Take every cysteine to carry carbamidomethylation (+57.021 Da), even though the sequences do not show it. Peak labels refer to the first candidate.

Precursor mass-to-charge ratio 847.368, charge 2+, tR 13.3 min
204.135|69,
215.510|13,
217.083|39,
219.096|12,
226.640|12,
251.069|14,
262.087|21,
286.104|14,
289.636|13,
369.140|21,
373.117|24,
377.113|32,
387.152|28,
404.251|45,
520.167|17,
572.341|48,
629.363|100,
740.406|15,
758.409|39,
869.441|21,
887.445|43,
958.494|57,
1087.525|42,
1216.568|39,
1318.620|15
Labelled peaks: 204.135 y2, 217.083 b2, 262.087 CT internal, 377.113 b3, 387.152 AEEG internal, 404.251 y3, 572.341 y5, 629.363 y6, 740.406 y7-18, 758.409 y7, 869.441 y8-18, 887.445 y8, 958.494 y9, 1087.525 y10, 1216.568 y11
Leading candidate: SECTEEAEEGPAK[Lactyl]GK
Confidence: 75%

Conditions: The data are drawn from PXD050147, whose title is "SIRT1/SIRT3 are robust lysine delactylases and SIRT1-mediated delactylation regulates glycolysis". Sampled organism(s): Homo sapiens. Enzyme used for proteolysis: trypsin. Setup: Q Exactive HF, HCD.